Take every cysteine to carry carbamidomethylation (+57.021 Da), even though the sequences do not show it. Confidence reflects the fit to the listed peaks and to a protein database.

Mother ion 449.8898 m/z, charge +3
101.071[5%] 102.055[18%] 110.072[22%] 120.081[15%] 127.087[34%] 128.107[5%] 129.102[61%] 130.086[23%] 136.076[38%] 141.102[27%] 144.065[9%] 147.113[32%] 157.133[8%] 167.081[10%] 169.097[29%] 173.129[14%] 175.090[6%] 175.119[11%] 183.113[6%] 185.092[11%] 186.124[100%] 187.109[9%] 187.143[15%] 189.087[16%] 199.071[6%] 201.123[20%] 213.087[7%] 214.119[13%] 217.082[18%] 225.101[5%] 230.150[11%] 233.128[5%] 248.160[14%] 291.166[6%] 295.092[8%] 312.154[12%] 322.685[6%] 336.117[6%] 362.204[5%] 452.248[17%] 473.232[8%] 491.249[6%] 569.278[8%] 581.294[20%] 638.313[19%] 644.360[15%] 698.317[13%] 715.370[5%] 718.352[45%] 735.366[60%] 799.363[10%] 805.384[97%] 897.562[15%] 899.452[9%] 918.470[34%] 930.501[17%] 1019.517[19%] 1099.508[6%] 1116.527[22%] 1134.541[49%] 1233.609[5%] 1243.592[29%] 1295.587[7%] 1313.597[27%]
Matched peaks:
147.113: y1 +K
248.160: y2 +T
452.248: y4 +GF
581.294: y5 +E
718.352: y6 +H
805.384: y7 +S
918.470: y8 +L
1019.517: y9 +T
1134.541: y10 +D
1233.609: y11 +V
214.119: b2 +NV
129.102: y1-H2O
130.086: y1-NH3
230.150: y2-H2O
1116.527: y10-H2O
186.124: a2
173.129: int(LS-CO)
183.113: int(LS-H2O)
189.087: int(DT-CO)
199.071: int(DT-H2O)
201.123: int(LS)
217.082: int(DT)
102.055: immonium E
110.072: immonium H
120.081: immonium F
What it could be:
1) NVDTLSHEGFTK | 99%
Mods: none; Calculated monoisotopic mass: 1346.6466 Da; Error: +0.7 ppm; Order taken from the database: G9-F10

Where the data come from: Source organism: Nematostella vectensis. Protein digestion was performed with trypsin. MS/MS acquired on Q Exactive. These are deconvoluted peaks, so an ion of higher charge, the precursor included, can appear at its 1+ m/z.